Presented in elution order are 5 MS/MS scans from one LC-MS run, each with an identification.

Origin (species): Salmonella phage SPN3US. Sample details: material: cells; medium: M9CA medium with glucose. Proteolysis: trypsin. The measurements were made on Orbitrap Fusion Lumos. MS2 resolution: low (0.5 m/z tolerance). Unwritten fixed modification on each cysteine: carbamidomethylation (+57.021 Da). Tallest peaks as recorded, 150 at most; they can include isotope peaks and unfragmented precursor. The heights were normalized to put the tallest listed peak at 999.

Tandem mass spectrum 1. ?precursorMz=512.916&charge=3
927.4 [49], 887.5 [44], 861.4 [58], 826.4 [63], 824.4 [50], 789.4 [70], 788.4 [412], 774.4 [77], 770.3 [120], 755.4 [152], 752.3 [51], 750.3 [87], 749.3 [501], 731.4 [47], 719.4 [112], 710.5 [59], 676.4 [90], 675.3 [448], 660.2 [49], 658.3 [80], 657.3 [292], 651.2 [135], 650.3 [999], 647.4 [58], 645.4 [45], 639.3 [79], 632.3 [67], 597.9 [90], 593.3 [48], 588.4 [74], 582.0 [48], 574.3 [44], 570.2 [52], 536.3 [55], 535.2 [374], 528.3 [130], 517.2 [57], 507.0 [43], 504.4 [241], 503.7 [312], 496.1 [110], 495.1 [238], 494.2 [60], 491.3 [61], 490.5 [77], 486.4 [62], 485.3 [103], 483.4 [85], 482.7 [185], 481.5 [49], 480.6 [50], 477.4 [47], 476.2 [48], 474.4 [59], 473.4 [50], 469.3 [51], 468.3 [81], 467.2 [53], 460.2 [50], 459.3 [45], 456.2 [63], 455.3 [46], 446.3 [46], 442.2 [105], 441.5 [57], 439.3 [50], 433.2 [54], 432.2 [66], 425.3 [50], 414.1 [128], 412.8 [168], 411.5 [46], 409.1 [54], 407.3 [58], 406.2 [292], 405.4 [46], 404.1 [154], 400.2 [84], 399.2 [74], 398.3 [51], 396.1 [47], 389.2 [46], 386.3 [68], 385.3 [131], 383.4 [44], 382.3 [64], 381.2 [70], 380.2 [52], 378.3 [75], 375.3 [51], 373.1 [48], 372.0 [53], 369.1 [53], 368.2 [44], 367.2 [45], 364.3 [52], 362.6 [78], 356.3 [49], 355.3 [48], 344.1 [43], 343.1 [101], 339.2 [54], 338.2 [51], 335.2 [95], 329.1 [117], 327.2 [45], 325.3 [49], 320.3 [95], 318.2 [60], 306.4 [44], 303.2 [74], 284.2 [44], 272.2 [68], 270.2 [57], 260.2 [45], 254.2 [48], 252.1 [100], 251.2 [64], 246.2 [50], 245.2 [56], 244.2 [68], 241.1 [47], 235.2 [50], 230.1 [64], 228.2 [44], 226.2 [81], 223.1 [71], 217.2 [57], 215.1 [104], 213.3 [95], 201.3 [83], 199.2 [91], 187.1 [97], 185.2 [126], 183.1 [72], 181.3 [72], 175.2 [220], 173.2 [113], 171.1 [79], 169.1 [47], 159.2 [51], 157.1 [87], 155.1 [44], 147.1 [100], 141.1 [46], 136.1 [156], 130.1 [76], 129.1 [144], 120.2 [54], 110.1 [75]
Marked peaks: 175.2 = y1 +R; 335.2 = y2 +C; 406.2 = y3 +A; 535.2 = y4 +E; 650.3 = y5 +D; 749.3 = y6 +V; 303.2 = b3 +KSS; 404.1 = b4 +T; 588.4 = b6 +PS; 675.3 = b7 +S; 788.4 = b8 +I; 887.5 = b9 +V; 157.1 = y1-18; 657.3 = b7-18; 329.1 = b7-18^2; 407.3 = y3 iso1; 536.3 = y4 iso1; 651.2 = y5 iso1; 676.4 = b7 iso1; 750.3 = y6 iso1; 789.4 = b8 iso1
First choice: KSSTPSSIVDEACR
ID confidence: 0.99
Modified residues: only the fixed ones
Intensity explained: 33%
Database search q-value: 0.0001

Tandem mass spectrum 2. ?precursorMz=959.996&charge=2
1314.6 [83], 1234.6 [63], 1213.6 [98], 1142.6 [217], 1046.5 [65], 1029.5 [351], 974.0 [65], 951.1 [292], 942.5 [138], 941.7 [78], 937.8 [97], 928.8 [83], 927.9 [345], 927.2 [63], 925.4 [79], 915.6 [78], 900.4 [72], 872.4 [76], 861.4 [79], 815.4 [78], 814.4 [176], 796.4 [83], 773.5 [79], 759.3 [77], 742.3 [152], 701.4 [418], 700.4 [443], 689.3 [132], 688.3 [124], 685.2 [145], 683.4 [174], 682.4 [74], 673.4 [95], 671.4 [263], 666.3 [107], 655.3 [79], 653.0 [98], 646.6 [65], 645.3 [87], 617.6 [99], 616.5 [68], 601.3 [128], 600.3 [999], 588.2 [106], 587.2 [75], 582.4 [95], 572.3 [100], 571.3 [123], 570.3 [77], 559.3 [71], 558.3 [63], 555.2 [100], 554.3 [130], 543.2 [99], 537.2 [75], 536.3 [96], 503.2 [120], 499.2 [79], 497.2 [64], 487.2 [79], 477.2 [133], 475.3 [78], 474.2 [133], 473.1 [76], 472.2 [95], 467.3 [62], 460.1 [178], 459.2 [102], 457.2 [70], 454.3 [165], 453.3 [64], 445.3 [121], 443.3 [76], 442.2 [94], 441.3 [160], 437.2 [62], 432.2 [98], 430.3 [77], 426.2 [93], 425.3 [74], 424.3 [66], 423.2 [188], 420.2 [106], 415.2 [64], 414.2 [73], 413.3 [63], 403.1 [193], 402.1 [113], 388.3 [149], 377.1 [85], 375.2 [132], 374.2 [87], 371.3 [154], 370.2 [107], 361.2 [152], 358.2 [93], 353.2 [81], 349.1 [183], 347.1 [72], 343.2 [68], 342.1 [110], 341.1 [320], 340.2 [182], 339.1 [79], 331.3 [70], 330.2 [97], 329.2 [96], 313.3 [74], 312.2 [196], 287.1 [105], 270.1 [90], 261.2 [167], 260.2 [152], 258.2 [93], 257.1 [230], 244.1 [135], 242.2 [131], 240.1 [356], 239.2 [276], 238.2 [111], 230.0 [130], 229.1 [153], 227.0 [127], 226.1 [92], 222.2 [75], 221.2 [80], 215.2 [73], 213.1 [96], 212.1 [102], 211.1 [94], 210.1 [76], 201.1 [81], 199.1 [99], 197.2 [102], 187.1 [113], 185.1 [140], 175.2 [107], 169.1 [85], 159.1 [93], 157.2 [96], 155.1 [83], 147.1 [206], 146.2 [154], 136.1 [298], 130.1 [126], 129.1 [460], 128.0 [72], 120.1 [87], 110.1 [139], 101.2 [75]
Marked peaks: 147.1 = y1 +K; 260.2 = y2 +L; 388.3 = y3 +Q; 503.2 = y4 +D; 600.3 = y5 +P; 814.4 = y7 +LT; 942.5 = y8 +Q; 1029.5 = y9 +S; 1142.6 = y10 +L; 1213.6 = y11 +A; 1314.6 = y12 +T; 257.1 = b2 +QQ; 420.2 = b3 +Y; 477.2 = b4 +G; 129.1 = y1-18; 242.2 = y2-18; 370.2 = y3-18; 683.4 = y6-18; 796.4 = y7-18; 925.4 = y8-17; 239.2 = b2-18; 240.1 = b2-17; 402.1 = b3-18; 403.1 = b3-17; 459.2 = b4-18; 460.1 = b4-17; 587.2 = b5-18; 588.2 = b5-17; 688.3 = b6-18; 689.3 = b6-17; 759.3 = b7-18; 872.4 = b8-18; 101.2 = a1; 229.1 = a2; 951.1 = parent-18^2; 136.1 = Y immonium; 601.3 = y5 iso1; 815.4 = y7 iso1
First choice: QQYGQTALSQLTPDQLK
ID confidence: 0.99
Modified residues: none
Intensity explained: 36%
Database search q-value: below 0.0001

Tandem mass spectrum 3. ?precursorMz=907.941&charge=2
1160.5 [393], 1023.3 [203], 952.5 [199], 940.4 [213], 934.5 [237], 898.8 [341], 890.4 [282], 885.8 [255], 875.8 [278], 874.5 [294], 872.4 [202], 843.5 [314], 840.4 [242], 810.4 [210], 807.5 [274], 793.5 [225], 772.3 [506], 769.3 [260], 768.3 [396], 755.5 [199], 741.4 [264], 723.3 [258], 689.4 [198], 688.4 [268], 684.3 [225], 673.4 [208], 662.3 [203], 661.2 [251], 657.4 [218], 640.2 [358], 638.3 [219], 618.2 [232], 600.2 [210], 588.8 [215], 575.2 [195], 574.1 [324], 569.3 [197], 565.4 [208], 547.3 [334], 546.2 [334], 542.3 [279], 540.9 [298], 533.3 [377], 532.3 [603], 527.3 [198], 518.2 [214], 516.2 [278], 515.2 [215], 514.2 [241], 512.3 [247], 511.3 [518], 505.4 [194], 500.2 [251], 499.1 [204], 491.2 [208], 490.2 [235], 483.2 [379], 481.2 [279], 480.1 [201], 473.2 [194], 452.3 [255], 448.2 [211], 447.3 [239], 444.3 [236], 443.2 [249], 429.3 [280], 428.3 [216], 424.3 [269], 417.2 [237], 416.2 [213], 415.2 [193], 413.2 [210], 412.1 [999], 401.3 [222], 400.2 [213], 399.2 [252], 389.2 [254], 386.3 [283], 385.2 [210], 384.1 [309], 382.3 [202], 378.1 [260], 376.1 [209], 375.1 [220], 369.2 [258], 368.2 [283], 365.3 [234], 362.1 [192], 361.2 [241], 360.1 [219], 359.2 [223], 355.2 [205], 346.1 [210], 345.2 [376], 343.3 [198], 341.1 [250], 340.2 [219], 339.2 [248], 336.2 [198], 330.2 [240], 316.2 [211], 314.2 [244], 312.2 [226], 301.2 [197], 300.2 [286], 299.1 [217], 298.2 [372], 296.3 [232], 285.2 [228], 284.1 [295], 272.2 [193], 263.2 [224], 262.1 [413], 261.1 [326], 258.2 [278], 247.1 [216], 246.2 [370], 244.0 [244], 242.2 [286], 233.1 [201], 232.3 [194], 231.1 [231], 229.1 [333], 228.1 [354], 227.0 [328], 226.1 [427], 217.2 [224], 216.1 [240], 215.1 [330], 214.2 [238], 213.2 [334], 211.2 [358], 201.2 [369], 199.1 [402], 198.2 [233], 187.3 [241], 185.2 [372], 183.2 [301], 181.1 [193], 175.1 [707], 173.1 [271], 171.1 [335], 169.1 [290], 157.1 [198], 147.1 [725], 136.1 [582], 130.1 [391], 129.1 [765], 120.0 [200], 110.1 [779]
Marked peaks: 147.1 = y1 +K; 246.2 = y2 +V; 361.2 = y3 +D; 448.2 = y4 +S; 547.3 = y5 +V; 934.5 = y9; 412.1 = b3 +(pyro)-QYH; 511.3 = b4 +V; 640.2 = b5 +E; 768.3 = b6 +Q; 952.5 = b8 +LA; 129.1 = y1-18; 228.1 = y2-18; 384.1 = a3; 483.2 = a4; 898.8 = parent-18^2; 110.1 = H immonium; 136.1 = Y immonium; 413.2 = b3 iso1
First choice: (pyro)-QYHVEQLAAMNVSDVK
ID confidence: 0.99
Modified residues: cyclisation to pyroglutamate on the N-terminus
Intensity explained: 20%
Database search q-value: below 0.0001

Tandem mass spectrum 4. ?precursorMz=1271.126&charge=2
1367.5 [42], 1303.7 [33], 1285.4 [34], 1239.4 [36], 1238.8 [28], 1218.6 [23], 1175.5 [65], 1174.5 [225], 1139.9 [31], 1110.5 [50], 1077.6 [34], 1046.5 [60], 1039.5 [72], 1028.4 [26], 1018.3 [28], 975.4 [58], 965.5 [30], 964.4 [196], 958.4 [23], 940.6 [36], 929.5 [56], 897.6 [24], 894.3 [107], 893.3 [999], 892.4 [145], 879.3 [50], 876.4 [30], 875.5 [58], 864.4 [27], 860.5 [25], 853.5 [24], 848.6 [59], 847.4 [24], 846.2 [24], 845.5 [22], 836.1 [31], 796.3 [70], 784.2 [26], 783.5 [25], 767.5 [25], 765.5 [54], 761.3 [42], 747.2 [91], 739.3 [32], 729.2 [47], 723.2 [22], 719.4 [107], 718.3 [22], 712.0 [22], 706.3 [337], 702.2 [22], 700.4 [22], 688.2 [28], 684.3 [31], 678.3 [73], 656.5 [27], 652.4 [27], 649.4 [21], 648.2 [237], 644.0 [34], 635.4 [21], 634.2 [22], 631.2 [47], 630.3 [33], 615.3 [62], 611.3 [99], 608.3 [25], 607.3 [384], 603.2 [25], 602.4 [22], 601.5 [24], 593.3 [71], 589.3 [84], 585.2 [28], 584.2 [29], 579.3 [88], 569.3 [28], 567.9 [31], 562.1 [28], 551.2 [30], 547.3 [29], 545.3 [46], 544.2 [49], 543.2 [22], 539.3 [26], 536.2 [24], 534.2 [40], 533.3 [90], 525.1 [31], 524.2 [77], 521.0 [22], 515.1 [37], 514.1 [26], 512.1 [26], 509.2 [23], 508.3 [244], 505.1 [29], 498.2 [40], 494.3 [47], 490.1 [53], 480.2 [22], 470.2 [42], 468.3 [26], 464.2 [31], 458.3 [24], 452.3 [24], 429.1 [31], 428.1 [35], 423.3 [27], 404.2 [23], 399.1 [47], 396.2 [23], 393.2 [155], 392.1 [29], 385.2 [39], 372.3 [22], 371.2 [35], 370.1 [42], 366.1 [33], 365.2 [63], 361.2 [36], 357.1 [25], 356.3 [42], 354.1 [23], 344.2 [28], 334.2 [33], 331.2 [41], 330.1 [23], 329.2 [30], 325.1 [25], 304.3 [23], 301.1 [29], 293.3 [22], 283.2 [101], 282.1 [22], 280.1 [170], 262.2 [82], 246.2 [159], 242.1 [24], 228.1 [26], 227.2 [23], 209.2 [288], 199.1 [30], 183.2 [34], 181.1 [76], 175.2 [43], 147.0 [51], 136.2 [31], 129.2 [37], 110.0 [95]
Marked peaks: 147.0 = y1 +K; 246.2 = y2 +V; 361.2 = y3 +D; 524.2 = y4 +Y; 611.3 = y5 +S; 739.3 = y6 +Q; 796.3 = y7 +G; 893.3 = y8 +P; 964.4 = y9 +A; 1077.6 = y10 +L; 1174.5 = y11 +P; 209.2 = b2 +HA; 280.1 = b3 +A; 393.2 = b4 +I; 508.3 = b5 +D; 607.3 = b6 +V; 706.3 = b7 +V; 892.4 = b8 +W; 1039.5 = b9 +M(ox); 1110.5 = b10 +A; 262.2 = b3-18; 490.1 = b5-18; 589.3 = b6-18; 181.1 = a2; 365.2 = a4; 480.2 = a5; 579.3 = a6; 678.3 = a7; 509.2 = b5 iso1; 525.1 = y4 iso1; 608.3 = b6 iso1; 894.3 = y8 iso1; 965.5 = y9 iso1; 1175.5 = y11 iso1
First choice: HAAIDVVWM(ox)AEQPLAPGQSYDVK
ID confidence: 0.99
Modified residues: oxidation on M9
Intensity explained: 52%
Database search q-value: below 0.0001

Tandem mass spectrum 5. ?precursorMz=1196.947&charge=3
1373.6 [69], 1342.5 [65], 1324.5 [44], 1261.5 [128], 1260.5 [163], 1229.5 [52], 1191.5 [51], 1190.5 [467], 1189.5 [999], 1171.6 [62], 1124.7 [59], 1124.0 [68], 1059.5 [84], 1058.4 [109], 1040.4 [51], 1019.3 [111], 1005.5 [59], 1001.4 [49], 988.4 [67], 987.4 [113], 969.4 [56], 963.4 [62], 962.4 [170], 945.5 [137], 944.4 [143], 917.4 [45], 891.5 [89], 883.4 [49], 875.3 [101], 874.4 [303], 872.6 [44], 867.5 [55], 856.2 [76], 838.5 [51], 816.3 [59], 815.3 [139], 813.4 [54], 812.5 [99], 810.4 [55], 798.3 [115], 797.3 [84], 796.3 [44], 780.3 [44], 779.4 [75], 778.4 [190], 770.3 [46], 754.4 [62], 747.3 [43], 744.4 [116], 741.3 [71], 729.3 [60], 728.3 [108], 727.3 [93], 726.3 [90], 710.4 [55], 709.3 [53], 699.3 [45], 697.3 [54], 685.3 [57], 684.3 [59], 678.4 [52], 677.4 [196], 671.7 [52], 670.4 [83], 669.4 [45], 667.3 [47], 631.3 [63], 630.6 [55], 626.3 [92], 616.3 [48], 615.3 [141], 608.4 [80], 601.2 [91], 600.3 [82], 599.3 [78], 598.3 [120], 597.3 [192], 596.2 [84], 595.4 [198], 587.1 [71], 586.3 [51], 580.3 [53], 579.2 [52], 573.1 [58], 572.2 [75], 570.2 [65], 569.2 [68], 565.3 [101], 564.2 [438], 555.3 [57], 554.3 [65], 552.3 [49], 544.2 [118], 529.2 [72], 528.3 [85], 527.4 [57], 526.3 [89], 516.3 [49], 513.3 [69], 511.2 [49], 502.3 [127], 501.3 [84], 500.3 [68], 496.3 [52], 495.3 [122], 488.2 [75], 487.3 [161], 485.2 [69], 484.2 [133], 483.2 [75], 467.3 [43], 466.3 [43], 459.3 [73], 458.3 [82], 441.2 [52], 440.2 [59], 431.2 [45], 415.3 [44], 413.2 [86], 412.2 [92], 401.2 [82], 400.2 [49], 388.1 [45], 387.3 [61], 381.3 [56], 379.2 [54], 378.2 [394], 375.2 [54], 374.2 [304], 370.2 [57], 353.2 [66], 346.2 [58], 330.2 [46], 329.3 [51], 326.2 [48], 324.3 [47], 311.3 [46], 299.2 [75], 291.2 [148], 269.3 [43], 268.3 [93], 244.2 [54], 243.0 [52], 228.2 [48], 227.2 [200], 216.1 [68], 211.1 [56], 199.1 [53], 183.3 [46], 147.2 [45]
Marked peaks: 291.2 = y3 +GSK; 378.2 = y4 +S; 564.2 = y5 +W; 677.4 = y6 +L; 778.4 = y7 +T; 891.5 = y8 +L; 1005.5 = y9 +N; 1189.5 = y11 +PS; 595.4 = y11^2; 1373.6 = y13 +LA; 401.2 = b4; 502.3 = b5 +T; 615.3 = b6 +I; 744.4 = b7 +E; 815.3 = b8 +A; 962.4 = b9 +F; 1019.3 = b10 +G; 1229.5 = b12 +PL; 216.1 = y2-18; 874.4 = y8-17; 987.4 = y9-18; 484.2 = b5-18; 597.3 = b6-18; 726.3 = b7-18; 727.3 = b7-17; 797.3 = b8-18; 798.3 = b8-17; 944.4 = b9-18; 1001.4 = b10-18; 379.2 = y4 iso1; 565.3 = y5 iso1; 616.3 = b6 iso1; 678.4 = y6 iso1; 779.4 = y7 iso1; 816.3 = b8 iso1; 875.3 = y8-17 iso1; 963.4 = b9 iso1; 988.4 = y9-18 iso1; 1190.5 = y11 iso1
First choice: ASQNTIEAFGPLLPEFLGGSADLAPSNLTLWSGSK
ID confidence: 0.99
Modified residues: none
Intensity explained: 45%
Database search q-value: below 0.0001